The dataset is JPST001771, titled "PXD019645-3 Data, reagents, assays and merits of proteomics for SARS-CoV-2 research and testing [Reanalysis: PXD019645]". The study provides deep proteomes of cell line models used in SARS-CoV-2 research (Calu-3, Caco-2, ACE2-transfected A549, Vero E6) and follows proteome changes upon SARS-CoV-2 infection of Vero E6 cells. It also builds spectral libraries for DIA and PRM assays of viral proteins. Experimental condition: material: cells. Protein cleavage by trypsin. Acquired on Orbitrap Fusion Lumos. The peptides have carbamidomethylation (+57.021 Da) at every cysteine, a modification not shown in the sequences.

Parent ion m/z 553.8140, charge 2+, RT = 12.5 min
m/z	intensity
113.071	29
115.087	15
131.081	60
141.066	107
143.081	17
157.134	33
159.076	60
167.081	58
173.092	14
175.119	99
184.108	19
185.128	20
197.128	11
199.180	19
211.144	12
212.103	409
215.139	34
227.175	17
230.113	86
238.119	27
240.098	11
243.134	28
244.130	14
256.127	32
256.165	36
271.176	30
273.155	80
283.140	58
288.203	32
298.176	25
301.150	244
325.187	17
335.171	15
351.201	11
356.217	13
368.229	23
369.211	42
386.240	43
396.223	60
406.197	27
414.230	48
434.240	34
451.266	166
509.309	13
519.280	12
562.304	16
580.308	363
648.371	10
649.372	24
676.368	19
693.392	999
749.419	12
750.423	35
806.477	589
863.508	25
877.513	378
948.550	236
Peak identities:
175.119	y1 +R
288.203	y2 +L
451.266	y3 +Y
580.308	y4 +E
693.392	y5 +L
806.477	y6 +I
877.513	y7 +A
948.550	y8 +A
159.076	b2 +GT
230.113	b3 +A
301.150	b4 +A
414.230	b5 +I
271.176	y2-NH3
434.240	y3-NH3
676.368	y5-NH3
141.066	b2-H2O
212.103	b3-H2O
283.140	b4-H2O
396.223	b5-H2O
509.309	b6-H2O
131.081	a2
273.155	a4
386.240	a5
115.087	internal-AA-CO
143.081	internal-AA
157.134	internal-AI-CO
173.092	internal-TA
185.128	internal-AI
199.180	internal-IL-CO
215.139	internal-LE-CO
227.175	internal-IL
243.134	internal-LE
244.130	internal-TAA
256.165	internal-AAI
356.217	internal-ILE
406.197	internal-LEY
519.280	internal-ILEY
Call: GTAAILEYLR
Conf.: 0.99
Mods: none
Chemical formula: C50H83N13O15
Mass error: +0.3 ppm
Explained intensity: 91%
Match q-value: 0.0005
Observed mass: 1105.613 Da
Order taken from the database: G1-T2